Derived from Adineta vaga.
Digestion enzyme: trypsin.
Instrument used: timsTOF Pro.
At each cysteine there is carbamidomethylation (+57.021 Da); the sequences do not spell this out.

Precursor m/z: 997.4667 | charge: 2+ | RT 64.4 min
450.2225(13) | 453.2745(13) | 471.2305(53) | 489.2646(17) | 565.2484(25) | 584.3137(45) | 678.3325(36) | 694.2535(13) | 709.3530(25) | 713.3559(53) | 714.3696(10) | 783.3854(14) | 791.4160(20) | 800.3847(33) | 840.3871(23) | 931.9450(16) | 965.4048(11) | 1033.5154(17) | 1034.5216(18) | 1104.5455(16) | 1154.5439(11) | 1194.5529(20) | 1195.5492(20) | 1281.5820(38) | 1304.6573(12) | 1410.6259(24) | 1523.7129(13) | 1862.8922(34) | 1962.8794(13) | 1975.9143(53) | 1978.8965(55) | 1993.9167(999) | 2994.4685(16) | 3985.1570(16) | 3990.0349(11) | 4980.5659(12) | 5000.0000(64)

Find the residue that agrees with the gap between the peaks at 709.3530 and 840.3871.
The gap equals 131.0341 and corresponds to methionine (M), which has a residue mass of 131.0405.

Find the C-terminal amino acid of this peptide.
Lysine [K].

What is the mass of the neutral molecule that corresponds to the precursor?
It is 1992.919 Da, since (m/z − 1.00728) × 2 gives that value.

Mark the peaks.
b6 713.3559
b4 471.2305
b5 584.3137
y11 1281.5820
y16 1862.8922
b7 800.3847
y6 709.3530
y12 1410.6259
y7 840.3871
y10 M+1 1195.5492
y10 1194.5529
y4 489.2646
y16 2+ 931.9450
int(PIEI) 453.2745
y13 1523.7129
b10 1154.5439

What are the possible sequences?
MPIEIESPEQMGYENVK
Confidence: firm, 99%
Not ruled out: none in contention